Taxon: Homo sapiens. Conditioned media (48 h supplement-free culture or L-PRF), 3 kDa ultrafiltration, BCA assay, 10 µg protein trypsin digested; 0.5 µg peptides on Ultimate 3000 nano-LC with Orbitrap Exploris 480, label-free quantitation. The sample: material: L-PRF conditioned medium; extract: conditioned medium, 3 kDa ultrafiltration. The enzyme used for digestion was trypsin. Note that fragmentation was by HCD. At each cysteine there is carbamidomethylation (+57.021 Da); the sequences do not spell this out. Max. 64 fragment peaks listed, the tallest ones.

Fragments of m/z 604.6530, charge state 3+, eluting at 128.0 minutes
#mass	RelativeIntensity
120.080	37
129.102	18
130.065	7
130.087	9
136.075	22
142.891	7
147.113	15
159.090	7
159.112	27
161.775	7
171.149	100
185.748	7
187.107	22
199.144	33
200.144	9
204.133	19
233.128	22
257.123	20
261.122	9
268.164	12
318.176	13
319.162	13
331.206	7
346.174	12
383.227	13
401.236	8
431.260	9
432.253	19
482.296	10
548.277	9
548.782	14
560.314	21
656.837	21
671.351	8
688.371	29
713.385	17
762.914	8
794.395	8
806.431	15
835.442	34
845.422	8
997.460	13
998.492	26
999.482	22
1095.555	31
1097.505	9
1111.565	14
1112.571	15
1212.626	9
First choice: AANIFSIPYFQQTGVR (almost certain)
Mods: none
Elemental formula: C84H126N22O23
Mass error: +0.3 ppm
Cleavages seen: 8 of 15
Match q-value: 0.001
Protein match: Phosphoglucomutase-1 (PGM1, P36871)
Protein's organism: Homo sapiens
Termini: one end was not made by the enzyme
Labelled peaks:
120.080  F immonium
136.075  Y immonium
257.123  b3+
331.206  y3+
432.253  y4+
548.277  y9++
560.314  y5+
671.351  y6-NH3+
688.371  y6+
835.442  y7+
998.492  y8+
1095.555  y9+